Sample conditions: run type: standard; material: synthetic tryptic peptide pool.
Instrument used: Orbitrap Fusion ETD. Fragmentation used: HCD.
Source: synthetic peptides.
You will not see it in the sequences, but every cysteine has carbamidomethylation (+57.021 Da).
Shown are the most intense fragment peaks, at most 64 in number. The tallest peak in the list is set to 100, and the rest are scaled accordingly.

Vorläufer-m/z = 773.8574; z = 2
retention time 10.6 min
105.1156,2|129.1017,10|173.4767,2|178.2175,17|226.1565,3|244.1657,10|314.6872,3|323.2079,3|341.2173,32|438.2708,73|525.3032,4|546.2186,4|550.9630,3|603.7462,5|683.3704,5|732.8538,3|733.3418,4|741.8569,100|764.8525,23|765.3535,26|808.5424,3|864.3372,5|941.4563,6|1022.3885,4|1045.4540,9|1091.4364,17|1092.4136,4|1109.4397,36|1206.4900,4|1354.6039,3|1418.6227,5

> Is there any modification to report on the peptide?
Yes. What should be reported: oxidation on M5.

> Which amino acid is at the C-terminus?
That is lysine (K).

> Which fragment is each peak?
[(244.1657, "y2"), (341.2173, "y3"), (438.2708, "y4"), (525.3032, "y5"), (683.3704, "y7"), (941.4563, "y9"), (864.3372, "b7"), (1109.4397, "b10"), (1206.4900, "b11"), (603.7462, "b11^2"), (129.1017, "y1-H2O"), (226.1565, "y2-H2O"), (323.2079, "y3-H2O"), (1354.6039, "y13-CH4SO"), (1045.4540, "b10-CH4SO"), (1091.4364, "b10-H2O"), (1092.4136, "b10-NH3"), (546.2186, "b10-H2O^2"), (741.8569, "precursor-CH4SO^2"), (764.8525, "precursor-H2O^2"), (765.3535, "precursor-H2O^2 M+1")]

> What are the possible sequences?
{"KSNEM(ox)EESASPPPK": "99%"}

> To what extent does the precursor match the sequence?
The calculated m/z comes out at 773.8563, for an error of +1.4 ppm.

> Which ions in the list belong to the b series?
b7, b10 and b11.

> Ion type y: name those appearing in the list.
y2, y3, y4, y5, y7 and y9.

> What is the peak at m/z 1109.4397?
That's b10 at m/z 1109.4397, in other words the first 10 residues (KSNEMEESAS), charge 1+.